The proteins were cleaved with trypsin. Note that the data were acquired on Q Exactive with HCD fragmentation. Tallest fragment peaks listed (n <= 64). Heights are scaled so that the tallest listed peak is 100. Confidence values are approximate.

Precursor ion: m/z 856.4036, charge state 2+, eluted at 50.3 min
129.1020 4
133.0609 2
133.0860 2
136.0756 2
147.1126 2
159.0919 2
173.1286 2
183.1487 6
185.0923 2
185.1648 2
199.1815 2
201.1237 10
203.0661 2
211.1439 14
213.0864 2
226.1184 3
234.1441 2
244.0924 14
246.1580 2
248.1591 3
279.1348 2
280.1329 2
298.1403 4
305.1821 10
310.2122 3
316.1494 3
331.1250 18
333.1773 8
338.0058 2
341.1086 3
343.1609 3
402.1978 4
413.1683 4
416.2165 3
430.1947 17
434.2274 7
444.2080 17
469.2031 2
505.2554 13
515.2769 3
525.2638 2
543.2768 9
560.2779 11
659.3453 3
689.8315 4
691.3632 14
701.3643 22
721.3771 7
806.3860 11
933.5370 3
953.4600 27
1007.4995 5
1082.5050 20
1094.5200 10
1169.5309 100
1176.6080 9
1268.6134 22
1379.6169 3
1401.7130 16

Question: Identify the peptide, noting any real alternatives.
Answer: ISDQVSEFDSVAEASK
P(correct): 99%

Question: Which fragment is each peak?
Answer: 129.1020 y_1-H2O; 147.1126 y_1; 173.1286 a_2; 201.1237 b_2; 203.0661 internal SD; 234.1441 y_2; 244.0924 internal DQ; 298.1403 b_3-H2O; 305.1821 y_3; 316.1494 b_3; 331.1250 internal SDQ; 343.1609 internal DQV; 416.2165 y_4-H2O; 430.1947 internal SDQV; 434.2274 y_4; 444.2080 b_4; 505.2554 y_5; 525.2638 b_5-H2O; 543.2768 b_5; 689.8315 y_13-H2O 2+; 691.3632 y_7; 806.3860 y_8; 953.4600 y_9; 1082.5050 y_10; 1169.5309 y_11; 1268.6134 y_12; 1379.6169 y_13-NH3
Likely interfering peptide: LPVPQNEVITDASVTK/2 at m/z 855.97, with 211.1439 b_2; 248.1591 y_2; 310.2122 b_3; 721.3771 y_7; 1176.6080 y_11; 1401.7130 y_13